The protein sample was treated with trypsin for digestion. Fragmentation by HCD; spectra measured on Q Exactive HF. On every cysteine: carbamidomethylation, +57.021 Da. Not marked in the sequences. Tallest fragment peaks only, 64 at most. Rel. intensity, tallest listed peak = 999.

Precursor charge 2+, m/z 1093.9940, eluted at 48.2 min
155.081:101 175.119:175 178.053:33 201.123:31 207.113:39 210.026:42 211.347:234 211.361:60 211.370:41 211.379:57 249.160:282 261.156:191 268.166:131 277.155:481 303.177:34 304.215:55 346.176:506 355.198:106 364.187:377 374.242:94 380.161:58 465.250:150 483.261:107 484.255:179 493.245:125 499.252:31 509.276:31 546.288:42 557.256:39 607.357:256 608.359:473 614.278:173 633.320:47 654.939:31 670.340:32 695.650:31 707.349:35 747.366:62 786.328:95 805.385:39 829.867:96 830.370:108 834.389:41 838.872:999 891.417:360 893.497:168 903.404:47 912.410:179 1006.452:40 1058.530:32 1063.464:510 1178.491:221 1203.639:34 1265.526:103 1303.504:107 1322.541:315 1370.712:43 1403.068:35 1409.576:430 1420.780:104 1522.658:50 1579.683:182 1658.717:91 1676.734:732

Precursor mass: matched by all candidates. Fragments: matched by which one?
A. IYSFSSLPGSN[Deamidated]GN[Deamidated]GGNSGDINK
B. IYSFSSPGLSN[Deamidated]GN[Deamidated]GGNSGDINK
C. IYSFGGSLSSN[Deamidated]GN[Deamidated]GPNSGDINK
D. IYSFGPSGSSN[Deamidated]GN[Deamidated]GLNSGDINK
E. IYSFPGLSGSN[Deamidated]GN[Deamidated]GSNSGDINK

IYSFPGLSGSN[Deamidated]GN[Deamidated]GSNSGDINK, option E. For the b and y ions, the match counts are 10 for A, 10 for B, 10 for C, 11 for D and 20 for E.

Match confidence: 0.99
Interpreted peaks: PG internal = 155.081; LS internal = 201.123; a2+ = 249.160; y2+ = 261.156; PGL internal = 268.166; b2+ = 277.155; b3-H2O+ = 346.176; PGLS internal = 355.198; b3+ = 364.187; y3+ = 374.242; b4-H2O+ = 493.245; PGLSGS internal = 499.252; y5+ = 546.288; y6+ = 633.320; y7+ = 747.366; y18-H2O++ = 829.867; y18-H2O++ isotope = 830.370; y8+ = 834.389; y18++ = 838.872; y9+ = 891.417; y19-H2O++ = 903.404; y19++ = 912.410; y10+ = 1006.452; y11+ = 1063.464; y12+ = 1178.491; y13+ = 1265.526; y14+ = 1322.541; y15+ = 1409.576; y16+ = 1522.658; y17+ = 1579.683; y18-H2O+ = 1658.717; y18+ = 1676.734